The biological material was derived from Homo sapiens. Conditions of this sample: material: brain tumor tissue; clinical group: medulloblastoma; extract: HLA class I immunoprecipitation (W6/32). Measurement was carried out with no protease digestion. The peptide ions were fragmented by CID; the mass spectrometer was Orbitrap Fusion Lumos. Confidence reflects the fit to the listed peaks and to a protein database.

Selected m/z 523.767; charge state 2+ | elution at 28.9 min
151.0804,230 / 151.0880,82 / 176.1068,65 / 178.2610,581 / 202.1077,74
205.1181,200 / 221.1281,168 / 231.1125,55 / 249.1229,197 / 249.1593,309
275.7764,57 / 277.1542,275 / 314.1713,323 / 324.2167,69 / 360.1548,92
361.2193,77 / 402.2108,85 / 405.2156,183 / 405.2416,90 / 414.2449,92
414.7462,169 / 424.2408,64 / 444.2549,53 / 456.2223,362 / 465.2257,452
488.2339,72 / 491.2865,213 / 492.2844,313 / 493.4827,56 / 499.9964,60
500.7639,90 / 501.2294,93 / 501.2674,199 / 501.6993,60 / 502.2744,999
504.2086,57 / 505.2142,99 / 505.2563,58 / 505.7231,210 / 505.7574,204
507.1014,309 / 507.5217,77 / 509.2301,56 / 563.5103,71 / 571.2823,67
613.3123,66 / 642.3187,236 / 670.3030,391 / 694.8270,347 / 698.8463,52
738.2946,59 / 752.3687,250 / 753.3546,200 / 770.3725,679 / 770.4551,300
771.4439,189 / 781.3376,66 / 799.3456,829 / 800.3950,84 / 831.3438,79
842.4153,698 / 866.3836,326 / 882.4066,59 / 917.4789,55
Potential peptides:
#1 YLQAHTQSV	0.99
Modifications: none | Theoretical neutral mass: 1045.5193 Da | Bond coverage: 6 of 8 | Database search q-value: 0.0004 | Taxon: Homo sapiens | Order not fixed by the main ion series: Y1-L2, T6-Q7
Annotated peaks: 842.4153 [b(7)+], 770.3725 [y(7)+], 465.2257 [b(8)++], 456.2223 [b(8)-H2O++], 249.1593 [a(2)+], 277.1542 [b(2)+], 752.3687 [y(7)-H2O+], 642.3187 [y(6)+], 753.3546 [y(7)-NH3+], 205.1181 [y(2)+], 405.2156 [b(3)+], 571.2823 [y(5)+], 613.3123 [b(5)+]
Looks chimeric with: FTEGSTDKY, charge 2, m/z 524.23; its peaks: 249.1229 [b(2)+], 670.3030 [y(6)+], 738.2946 [b(7)+], 799.3456 [y(7)+], 866.3836 [b(8)+]